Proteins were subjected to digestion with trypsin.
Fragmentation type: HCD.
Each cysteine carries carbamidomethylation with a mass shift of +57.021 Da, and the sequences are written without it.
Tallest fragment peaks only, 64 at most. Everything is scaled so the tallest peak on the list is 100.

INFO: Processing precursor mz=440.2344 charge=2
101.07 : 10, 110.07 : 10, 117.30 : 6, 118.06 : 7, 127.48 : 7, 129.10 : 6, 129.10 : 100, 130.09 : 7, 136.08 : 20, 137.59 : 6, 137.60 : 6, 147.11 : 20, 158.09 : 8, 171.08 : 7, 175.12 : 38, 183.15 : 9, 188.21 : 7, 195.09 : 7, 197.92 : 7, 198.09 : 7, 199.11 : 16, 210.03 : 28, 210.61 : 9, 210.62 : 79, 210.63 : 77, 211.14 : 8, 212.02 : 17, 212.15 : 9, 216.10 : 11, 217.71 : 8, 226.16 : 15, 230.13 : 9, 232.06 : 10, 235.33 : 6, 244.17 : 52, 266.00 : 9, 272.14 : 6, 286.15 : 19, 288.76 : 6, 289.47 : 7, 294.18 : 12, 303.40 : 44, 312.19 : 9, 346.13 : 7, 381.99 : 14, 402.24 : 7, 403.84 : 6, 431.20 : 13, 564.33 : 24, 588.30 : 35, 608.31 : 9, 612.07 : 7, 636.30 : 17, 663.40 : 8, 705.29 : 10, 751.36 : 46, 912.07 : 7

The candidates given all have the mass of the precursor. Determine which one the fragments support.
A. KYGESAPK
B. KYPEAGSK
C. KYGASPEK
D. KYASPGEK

KYGESAPK (A). The b and y ions that match come to 6 for A, 3 for B, 4 for C and 3 for D.

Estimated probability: 99%
Assignments: 129.10 y_1-H2O, 130.09 y_1-NH3, 136.08 imm(Y), 147.11 y_1, 226.16 y_2-H2O, 244.17 y_2, 402.24 y_4, 588.30 y_6, 636.30 b_6, 751.36 y_7